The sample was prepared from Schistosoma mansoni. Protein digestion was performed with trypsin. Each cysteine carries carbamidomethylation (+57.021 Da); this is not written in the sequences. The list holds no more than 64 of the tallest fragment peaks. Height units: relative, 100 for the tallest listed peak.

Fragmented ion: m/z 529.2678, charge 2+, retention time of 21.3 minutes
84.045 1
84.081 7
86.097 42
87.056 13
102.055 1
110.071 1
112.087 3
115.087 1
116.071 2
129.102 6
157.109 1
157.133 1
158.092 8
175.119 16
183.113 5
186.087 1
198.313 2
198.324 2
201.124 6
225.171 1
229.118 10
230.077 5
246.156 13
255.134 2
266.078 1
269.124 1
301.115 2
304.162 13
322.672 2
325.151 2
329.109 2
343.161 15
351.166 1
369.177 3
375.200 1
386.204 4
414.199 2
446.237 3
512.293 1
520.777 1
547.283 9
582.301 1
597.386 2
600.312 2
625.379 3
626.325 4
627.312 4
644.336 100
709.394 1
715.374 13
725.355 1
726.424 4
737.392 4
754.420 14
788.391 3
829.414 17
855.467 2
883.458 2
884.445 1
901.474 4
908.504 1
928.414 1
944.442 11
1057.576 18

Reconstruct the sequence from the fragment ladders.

Precursor m/z 529.2678, charge 2+, neutral mass 1056.521 Da.

y series read C-terminus first; origin at water plus a proton (19.018):
y1 175.119: +156.101 = R
y2 246.156: +71.037 = A
y3 375.200: +129.044 = E
y4 446.237: +71.037 = A
y5 547.283: +101.046 = T
y6 644.336: +97.053 = P
y7 715.374: +71.038 = A
y8 829.414: +114.040 = N
y9 944.442: +115.028 = D
Difference between MH+ and the last y ion: 113.09 = L/I

From a start of one proton (1.007), the b ions read from the N-terminal end:
b2 229.118: +228.111 = a gap consistent with D + L/I, or E + V, or M + P
b3 343.161: +114.043 = N
b4 414.199: +71.038 = A

The matched peptide reads LDNAPTAEAR and has a calculated mass of 1056.520 Da. The masses do not tell L from I, so that choice is not read from the ladders.

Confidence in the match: 0.99
What each peak is: y6 = 644.336 | L/I immonium = 86.097 | y8 = 829.414 | y1 = 175.119 | b3 = 343.161 | N immonium = 87.056 | y7 = 715.374 | y2 = 246.156 | y9 = 944.442 | b2 = 229.118 | y5 = 547.283 | y1-NH3 = 158.092 | a2 = 201.124 | internal DN = 230.077 | a4 = 386.204 | y6-NH3 = 627.312 | y6-H2O = 626.325 | y4 = 446.237 | R-NH3 immonium = 112.087 | internal DNA = 301.115 | y6(2+) = 322.672 | b4 = 414.199 | b3-H2O = 325.151 | E immonium = 102.055 | internal NA = 186.087 | E-H2O immonium = 84.045 | y3 = 375.200 | y1-H2O = 157.109
Likely also present: RIQNLEER/2 at m/z 529.29, with y2 = 304.162 | b4 = 512.293 | b5 = 625.379 | b6 = 754.420 | y6 = 788.391 | b7 = 883.458 | y7 = 901.474